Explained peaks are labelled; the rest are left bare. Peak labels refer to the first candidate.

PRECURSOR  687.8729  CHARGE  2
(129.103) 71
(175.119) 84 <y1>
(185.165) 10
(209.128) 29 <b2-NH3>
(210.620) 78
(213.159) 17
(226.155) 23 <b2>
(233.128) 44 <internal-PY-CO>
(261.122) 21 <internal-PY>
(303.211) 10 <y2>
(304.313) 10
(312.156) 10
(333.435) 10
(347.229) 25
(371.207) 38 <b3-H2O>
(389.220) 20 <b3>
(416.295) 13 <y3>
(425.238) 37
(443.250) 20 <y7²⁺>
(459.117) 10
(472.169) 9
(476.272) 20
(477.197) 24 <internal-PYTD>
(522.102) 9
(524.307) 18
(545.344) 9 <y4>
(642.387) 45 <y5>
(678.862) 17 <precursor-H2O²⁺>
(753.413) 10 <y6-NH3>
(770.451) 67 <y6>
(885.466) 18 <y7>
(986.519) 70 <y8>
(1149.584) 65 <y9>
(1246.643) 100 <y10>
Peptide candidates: {"KPYTDQPEIKR": "99%"}
Chemical formula: C61H99N17O19
Monoisotopic mass: 1373.7303 Da
Precursor mass error: +0.7 ppm
Explained intensity: 68%
Cleavages seen: 10 of 10
Organism: Bacillus subtilis

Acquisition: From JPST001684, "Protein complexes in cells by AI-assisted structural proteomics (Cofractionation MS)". The sample originates from Bacillus subtilis subsp. subtilis str. 168. The protease here was trypsin. Tandem mass spectra were obtained on Q Exactive.